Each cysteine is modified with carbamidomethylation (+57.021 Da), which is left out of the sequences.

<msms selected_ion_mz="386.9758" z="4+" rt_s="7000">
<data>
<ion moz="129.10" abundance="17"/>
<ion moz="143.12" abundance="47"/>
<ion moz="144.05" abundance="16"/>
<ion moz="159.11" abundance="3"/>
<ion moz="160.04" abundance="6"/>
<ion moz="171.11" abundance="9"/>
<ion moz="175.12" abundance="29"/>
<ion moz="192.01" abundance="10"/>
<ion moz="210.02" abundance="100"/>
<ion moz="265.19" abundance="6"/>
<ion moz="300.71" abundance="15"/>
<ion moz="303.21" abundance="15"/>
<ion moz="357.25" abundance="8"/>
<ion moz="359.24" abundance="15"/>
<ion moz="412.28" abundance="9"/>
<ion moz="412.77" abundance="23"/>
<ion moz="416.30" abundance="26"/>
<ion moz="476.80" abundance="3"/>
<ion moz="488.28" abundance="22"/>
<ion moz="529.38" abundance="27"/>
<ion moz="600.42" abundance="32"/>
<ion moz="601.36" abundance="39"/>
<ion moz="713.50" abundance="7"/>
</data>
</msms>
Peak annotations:
| m/z | ion |
|---|---|
| 600.42 | y5 |
| 175.12 | y1 |
| 529.38 | y4 |
| 416.30 | y3 |
| 412.77 | y7-NH3++ |
| 303.21 | y2 |
| 300.71 | y5++ |
| 357.25 | y6++ |
| 713.50 | y6 |
| 265.19 | y4++ |
| 476.80 | y8-H2O++ |
Rank 1: MKSVEEQLALIKR [confident, 99%]
Elemental formula: C67H121N19O20S
Theoretical neutral mass: 1543.8756 Da
Mass error: -1.0 ppm
Explained intensity: 40%
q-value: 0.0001
Protein: Tyrosine--tRNA ligase (tyrS, Q88QQ2)
Location: 1-13
Residues the ladder does not order: M1-Q7

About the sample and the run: The analysed material came from Pseudomonas putida KT2440. Experimental condition: strain: PaW85 (KT2440 isogenic); material: whole cells; genotype: wild type; medium: M9 glucose + casamino acids; time: mid-log phase. Proteins were subjected to digestion with trypsin. Instrument | LTQ Orbitrap XL.